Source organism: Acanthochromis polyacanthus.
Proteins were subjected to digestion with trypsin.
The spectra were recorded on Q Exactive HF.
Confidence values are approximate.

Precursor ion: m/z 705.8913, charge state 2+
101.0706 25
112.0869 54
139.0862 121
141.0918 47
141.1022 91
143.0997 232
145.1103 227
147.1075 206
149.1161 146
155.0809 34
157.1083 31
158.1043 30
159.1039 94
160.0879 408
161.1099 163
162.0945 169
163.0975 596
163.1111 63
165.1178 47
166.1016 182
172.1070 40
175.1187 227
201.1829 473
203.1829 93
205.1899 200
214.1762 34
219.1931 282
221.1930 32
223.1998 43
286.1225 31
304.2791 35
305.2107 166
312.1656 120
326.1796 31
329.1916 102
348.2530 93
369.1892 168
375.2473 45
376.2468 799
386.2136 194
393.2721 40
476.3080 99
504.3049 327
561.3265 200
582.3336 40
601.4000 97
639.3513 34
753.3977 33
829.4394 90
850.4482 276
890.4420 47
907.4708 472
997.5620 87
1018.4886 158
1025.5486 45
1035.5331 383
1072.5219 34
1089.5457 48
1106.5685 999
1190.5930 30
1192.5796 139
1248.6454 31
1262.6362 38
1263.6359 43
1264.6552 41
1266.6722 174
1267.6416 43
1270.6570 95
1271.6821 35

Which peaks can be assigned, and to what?
y1 +R (175.1187) | y3 +PG (329.1916) | y4 +G (386.2136) | y6 +PV (582.3336) | y7 +G (639.3513) | y9 +GG (753.3977) | y10 +P (850.4482) | y11 +G (907.4708) | y12 +Q (1035.5331) | b1 +[iTRAQ8plex]-A (376.2468) | b2 +Q (504.3049) | b3 +G (561.3265) | b7 (829.4394) | b9 +PV (1025.5486) | y1-H2O (157.1083) | y3-NH3 (312.1656) | y4-NH3 (369.1892) | y11-NH3 (890.4420) | y12-NH3 (1018.4886) | a1 (348.2530) | a2 (476.3080) | a9 (997.5620) | imm(Q) (101.0706) | imm(R-NH3) (112.0869) | tag ion (305.2107)

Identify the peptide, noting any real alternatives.
[iTRAQ8plex]-AQGPGGGPVGPGR, 99%

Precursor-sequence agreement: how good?
The calculated m/z comes out at 705.8914, for an error of -0.1 ppm.

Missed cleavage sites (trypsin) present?
No missed cleavages.

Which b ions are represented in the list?
b1, b2, b3, b7 and b9.

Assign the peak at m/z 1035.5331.
Assignment for m/z 1035.5331: y12, i.e. the last 12 residues (QGPGGGPVGPGR), charge 1+.